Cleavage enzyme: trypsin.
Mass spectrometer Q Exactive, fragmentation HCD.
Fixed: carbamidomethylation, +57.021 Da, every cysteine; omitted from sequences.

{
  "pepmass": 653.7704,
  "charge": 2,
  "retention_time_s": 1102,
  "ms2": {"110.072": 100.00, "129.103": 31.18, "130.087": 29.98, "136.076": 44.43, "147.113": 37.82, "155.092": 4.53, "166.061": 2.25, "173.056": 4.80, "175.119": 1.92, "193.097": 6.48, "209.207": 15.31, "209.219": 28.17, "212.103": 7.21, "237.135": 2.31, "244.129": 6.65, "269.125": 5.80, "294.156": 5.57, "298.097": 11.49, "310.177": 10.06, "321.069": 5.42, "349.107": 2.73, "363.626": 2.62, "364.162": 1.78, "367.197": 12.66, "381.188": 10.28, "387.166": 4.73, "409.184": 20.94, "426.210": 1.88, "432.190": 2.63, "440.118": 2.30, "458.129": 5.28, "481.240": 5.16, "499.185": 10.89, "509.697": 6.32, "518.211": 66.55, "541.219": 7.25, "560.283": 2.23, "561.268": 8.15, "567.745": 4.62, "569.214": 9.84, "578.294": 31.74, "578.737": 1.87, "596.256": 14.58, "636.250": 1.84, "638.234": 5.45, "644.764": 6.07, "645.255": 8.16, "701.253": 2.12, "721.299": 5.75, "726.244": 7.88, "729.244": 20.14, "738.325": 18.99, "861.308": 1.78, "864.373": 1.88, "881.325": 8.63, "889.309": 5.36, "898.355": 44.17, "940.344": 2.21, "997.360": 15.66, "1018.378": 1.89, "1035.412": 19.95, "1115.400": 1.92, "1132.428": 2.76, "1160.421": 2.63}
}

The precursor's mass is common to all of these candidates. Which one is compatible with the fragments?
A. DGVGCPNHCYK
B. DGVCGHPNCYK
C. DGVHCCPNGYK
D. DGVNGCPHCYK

It's C: DGVHCCPNGYK.

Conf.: 0.99
Assigned peaks:
m/z 110.072: immonium H
m/z 518.211: y8++
m/z 136.076: immonium Y
m/z 898.355: y7
m/z 147.113: y1
m/z 578.294: y5
m/z 129.103: y1-H2O
m/z 130.087: y1-NH3
m/z 409.184: b4
m/z 729.244: b6
m/z 1035.412: y8
m/z 738.325: y6
m/z 997.360: b9
m/z 596.256: y10++
m/z 367.197: y3
m/z 298.097: int(HC)
m/z 499.185: b9++
m/z 381.188: a4
m/z 310.177: y2
m/z 569.214: b5
m/z 881.325: y7-NH3
m/z 645.255: parent-NH3++
m/z 561.268: y5-NH3
m/z 541.219: a5
m/z 212.103: int(PN)
m/z 244.129: a3
m/z 509.697: y8-NH3++
m/z 644.764: parent-H2O++
m/z 269.125: int(PNG)
m/z 721.299: y6-NH3
m/z 294.156: int(GVH)
m/z 321.069: int(CC)
m/z 458.129: int(HCC)
m/z 481.240: y4
m/z 173.056: b2
m/z 567.745: y9++
m/z 1132.428: a10
m/z 432.190: int(PNGY)
m/z 1160.421: b10
m/z 237.135: int(VH)
m/z 940.344: b8
m/z 701.253: a6